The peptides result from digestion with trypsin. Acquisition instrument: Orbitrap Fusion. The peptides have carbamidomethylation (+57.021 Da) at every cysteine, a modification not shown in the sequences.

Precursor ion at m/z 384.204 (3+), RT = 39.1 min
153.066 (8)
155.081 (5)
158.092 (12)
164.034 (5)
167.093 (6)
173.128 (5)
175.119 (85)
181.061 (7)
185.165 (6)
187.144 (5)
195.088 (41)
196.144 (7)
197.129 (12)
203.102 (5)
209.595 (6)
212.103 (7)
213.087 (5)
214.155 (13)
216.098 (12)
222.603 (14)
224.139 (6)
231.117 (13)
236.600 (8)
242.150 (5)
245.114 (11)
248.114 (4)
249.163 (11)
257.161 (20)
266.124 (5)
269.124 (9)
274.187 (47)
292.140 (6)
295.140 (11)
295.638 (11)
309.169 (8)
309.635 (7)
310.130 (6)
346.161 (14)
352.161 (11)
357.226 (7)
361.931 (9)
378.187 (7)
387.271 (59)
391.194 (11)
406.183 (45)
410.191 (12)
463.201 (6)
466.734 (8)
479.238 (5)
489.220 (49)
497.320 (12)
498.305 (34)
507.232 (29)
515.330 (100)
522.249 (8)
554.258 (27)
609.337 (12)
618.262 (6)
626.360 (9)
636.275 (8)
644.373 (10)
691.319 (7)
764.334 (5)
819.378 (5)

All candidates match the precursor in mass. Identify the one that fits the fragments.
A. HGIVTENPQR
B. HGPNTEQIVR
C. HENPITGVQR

Option B.

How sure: 0.99
Peak identities: internal-GP 155.081 | y1-NH3+ 158.092 | a2+ 167.093 | y1+ 175.119 | b2+ 195.088 | internal-PN 212.103 | internal-QI-CO 214.155 | internal-NT 216.098 | internal-QI 242.150 | b5-H2O++ 245.114 | y2-NH3+ 257.161 | internal-GPN 269.124 | y2+ 274.187 | b3+ 292.140 | b6-H2O++ 309.635 | b6-NH3++ 310.130 | a4+ 378.187 | y3+ 387.271 | b4+ 406.183 | a5+ 479.238 | b5-H2O+ 489.220 | y4-H2O+ 497.320 | y4-NH3+ 498.305 | b5+ 507.232 | y4+ 515.330 | b6-H2O+ 618.262 | y5-H2O+ 626.360 | b6+ 636.275 | y5+ 644.373 | b7+ 764.334